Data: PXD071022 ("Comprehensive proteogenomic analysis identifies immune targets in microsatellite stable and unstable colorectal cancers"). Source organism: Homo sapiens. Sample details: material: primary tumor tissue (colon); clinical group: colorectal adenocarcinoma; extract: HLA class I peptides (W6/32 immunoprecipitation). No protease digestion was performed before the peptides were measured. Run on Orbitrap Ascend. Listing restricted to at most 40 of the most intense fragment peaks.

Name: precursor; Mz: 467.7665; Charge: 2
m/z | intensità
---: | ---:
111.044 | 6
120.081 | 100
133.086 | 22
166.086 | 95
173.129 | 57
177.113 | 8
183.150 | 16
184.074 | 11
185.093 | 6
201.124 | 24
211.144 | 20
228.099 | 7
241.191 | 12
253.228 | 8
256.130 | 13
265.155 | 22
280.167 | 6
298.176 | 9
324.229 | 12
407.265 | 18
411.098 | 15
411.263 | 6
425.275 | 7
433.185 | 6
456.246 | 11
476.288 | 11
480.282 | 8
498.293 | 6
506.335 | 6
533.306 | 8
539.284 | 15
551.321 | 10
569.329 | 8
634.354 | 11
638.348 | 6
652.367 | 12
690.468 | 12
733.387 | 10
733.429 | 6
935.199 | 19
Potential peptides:
  LSPLSATVF (confident, 99%)
Calculated mass: 933.5171 Da
Intensity explained: 61%
Ions assigned: [(120.081, "immonium F"), (166.086, "y1"), (173.129, "a2"), (201.124, "b2"), (265.155, "y2"), (211.144, "internal PL"), (183.150, "internal PL-CO"), (652.367, "b7-H2O"), (551.321, "b6-H2O"), (298.176, "b3"), (569.329, "b6"), (480.282, "b5-H2O"), (280.167, "b3-H2O"), (411.263, "b4"), (498.293, "b5"), (185.093, "internal SP")]